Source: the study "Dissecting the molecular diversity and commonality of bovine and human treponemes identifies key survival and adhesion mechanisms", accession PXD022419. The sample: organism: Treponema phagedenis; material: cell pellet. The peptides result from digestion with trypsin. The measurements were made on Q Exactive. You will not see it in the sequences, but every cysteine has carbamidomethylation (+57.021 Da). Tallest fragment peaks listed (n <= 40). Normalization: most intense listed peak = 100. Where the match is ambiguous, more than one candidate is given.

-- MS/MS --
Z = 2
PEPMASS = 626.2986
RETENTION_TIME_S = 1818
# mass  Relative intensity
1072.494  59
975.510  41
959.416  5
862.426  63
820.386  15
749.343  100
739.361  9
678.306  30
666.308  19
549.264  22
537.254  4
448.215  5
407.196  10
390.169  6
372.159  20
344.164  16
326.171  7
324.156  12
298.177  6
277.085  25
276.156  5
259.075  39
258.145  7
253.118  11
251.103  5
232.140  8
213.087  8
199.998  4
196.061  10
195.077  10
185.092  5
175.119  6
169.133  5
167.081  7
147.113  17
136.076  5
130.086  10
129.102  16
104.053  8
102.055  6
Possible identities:
#1 EM(ox)IIAETSEGR [0.99]
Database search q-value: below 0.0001
Protein match: Pyruvate, phosphate dikinase (ppdK, A0A0B7GVS2)
Location: 595-605
Observed mass: 1250.583 Da
Explained peaks:
- y1, 175.12
- y2, 232.14
- y4, 448.22
- y5, 549.26
- y6, 678.31
- y7, 749.34
- y8, 862.43
- y9, 975.51
- b2, 277.09
- b3, 390.17
- b2-64, 213.09
- b2-18, 259.08
- b3-64, 326.17
- b3-18, 372.16
- a1, 102.06
- Imm-M, 104.05